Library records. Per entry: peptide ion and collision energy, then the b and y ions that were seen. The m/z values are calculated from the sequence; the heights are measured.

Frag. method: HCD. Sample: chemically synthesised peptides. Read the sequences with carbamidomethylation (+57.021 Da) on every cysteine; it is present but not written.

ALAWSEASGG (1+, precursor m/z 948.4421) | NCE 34
133.061 5 y2
185.128 90 b2
220.093 27 y3
256.166 100 b3
291.130 14 y4
420.173 8 y5
442.245 31 b4
507.205 8 y6
529.277 21 b5
658.320 13 b6
693.284 5 y7
729.357 10 b7
816.389 3 b8

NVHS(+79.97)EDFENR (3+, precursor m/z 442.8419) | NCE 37
175.119 51 y1
283.140 2 y4^2
289.162 100 y2
324.113 3 b5^2
351.178 9 b3
418.204 88 y3
557.203 1 y8^2
565.273 43 y4
680.300 8 y5
762.245 5 b6
809.342 4 y6

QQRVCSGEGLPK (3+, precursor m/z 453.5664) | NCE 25
147.113 12 y1
244.166 53 y2
256.651 5 b4^2
272.160 1 y5^2
300.671 3 y6^2
336.666 4 b5^2
344.187 3 y7^2
357.250 3 y3
414.271 20 y4
501.725 5 b9^2
512.294 7 b4
543.314 8 y5
551.787 14 y10^2
558.267 100 b10^2
600.335 22 y6
606.793 3 b11^2
615.817 12 y11^2
672.325 5 b5
687.367 28 y7
759.357 1 b6
847.398 11 y8
1002.442 4 b9

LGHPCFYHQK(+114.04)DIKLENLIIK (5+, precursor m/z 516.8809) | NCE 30
147.113 50 y1
154.589 5 b3^2
171.113 5 b2
260.197 41 y2
308.172 38 b3
373.281 18 y3
485.818 11 y8^2
542.360 25 y9^2
599.874 4 y10^2
600.408 10 y5
623.691 5 y14^3
660.996 6 b15^3
672.714 6 y15^3
699.011 20 b16^3
720.943 5 y11^2
726.058 7 y16^3
729.451 12 y6
736.705 11 b17^3
749.338 8 b11^2
758.409 100 y17^3
805.880 7 b12^2
842.535 22 y7
853.502 6 y13^2
970.630 5 y8
1008.568 13 y15^2
1012.446 5 b8

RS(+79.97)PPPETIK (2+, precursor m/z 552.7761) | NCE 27
147.113 21 y1
260.197 9 y2
324.107 100 b2
361.245 12 y3
423.181 4 b7^2
518.212 2 b4
587.340 4 y5
684.393 3 y6
744.308 12 b6
781.445 82 y7
845.355 8 b7
958.439 7 b8

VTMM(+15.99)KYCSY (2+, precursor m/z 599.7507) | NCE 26
182.081 32 y1
201.123 53 b2
269.113 42 y2
332.164 3 b3
429.144 11 y3
465.698 5 b7^2
479.199 8 b4
499.693 73 y7^2
509.214 8 b8^2
550.216 55 y8^2
592.207 3 y4
607.294 4 b5
720.302 28 y5
770.358 8 b6
867.338 47 y6
930.388 26 b7
998.378 100 y7
1017.420 14 b8
1099.426 42 y8

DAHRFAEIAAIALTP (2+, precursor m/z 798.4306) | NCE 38
116.071 18 y1
187.071 2 b2
217.118 16 y2
324.130 2 b3
414.193 23 b7^2
470.735 45 b8^2
480.231 4 b4
506.254 100 b9^2
541.773 96 b10^2
598.315 7 b11^2
633.833 6 b12^2
698.337 2 b6
827.379 17 b7
940.464 7 b8
1011.501 10 b9
1082.538 46 b10
1195.622 8 b11
1266.659 12 b12
1379.743 2 b13

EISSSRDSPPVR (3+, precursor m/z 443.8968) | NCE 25
175.119 2 y1
234.650 7 y4^2
243.134 2 b2
371.240 12 y3
413.730 2 y7^2
457.246 13 y8^2
468.293 10 y4
500.762 24 y9^2
544.278 100 y10^2
555.325 3 y5
600.820 2 y11^2

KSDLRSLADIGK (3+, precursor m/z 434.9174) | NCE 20
147.113 5 y1
204.134 6 y2
300.677 1 b5^2
317.218 35 y3
331.161 28 b3
400.735 1 b7^2
486.795 100 y9^2
493.767 54 b9^2
503.282 2 y5
544.309 9 y10^2
550.309 4 b10^2
578.820 10 b11^2
587.825 75 y11^2

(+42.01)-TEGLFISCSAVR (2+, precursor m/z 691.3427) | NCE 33
175.119 18 y1
273.108 9 b2
274.187 4 y2
330.130 100 b3
345.224 3 y3
432.257 6 y4
443.214 36 b4
470.239 1 y8^2
590.282 8 b5
592.287 11 y5
679.319 56 y6
703.366 2 b6
792.403 45 y7
939.472 65 y8
1052.556 4 y9
1109.577 6 y10